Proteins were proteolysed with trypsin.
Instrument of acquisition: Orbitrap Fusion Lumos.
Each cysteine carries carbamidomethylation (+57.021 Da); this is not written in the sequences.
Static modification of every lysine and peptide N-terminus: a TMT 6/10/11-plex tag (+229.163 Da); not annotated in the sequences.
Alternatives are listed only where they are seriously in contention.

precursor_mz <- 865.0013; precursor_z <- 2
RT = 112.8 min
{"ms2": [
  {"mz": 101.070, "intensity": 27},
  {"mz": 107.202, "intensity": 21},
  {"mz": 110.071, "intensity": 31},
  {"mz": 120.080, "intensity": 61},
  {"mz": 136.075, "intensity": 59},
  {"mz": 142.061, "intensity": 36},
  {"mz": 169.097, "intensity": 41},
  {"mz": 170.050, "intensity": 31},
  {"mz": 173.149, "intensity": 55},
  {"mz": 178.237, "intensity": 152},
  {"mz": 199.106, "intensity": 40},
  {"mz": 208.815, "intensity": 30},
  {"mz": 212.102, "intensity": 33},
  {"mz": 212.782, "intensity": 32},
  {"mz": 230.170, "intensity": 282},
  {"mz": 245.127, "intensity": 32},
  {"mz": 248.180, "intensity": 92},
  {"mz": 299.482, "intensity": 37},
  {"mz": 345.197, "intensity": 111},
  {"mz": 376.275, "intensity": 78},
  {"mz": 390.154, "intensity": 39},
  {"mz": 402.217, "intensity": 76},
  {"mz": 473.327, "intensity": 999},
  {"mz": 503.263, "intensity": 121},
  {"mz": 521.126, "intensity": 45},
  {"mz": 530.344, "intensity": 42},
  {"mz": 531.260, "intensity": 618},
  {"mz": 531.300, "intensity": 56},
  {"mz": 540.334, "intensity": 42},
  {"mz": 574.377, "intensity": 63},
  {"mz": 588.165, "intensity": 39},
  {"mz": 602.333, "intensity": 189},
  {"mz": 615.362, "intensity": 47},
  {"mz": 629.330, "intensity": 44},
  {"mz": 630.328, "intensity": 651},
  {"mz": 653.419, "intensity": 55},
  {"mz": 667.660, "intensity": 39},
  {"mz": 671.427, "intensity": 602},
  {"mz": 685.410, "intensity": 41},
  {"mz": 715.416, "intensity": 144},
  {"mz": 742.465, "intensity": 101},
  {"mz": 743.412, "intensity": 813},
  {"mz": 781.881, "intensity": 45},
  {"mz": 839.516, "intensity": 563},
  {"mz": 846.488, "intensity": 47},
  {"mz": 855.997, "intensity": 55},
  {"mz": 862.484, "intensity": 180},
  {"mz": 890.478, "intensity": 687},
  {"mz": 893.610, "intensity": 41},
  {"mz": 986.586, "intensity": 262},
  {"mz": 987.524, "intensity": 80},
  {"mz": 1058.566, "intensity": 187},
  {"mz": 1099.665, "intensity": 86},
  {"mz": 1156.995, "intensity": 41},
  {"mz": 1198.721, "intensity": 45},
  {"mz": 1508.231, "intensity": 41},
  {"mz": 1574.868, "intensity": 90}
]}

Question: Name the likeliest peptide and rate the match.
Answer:
- DGEVIFPAPTPK - 0.99

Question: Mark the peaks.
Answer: 120.080 (imm(F)); 169.097 (int. PA); 199.106 (int. PT); 230.170 (tag ion); 245.127 (int. FP); 345.197 (b1); 376.275 (y1); 402.217 (b2); 473.327 (y2); 503.263 (a3); 531.260 (b3); 574.377 (y3); 602.333 (a4); 630.328 (b4); 653.419 (y4-H2O); 671.427 (y4); 715.416 (a5); 742.465 (y5); 743.412 (b5); 839.516 (y6); 855.997 (p-H2O++); 862.484 (a6); 890.478 (b6); 986.586 (y7); 987.524 (b7); 1058.566 (b8); 1099.665 (y8)

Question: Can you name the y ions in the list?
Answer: y1, y2, y3, y4, y5, y6, y7 and y8.

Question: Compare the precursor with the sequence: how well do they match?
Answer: Computed m/z 865.0005, giving +1.0 ppm error.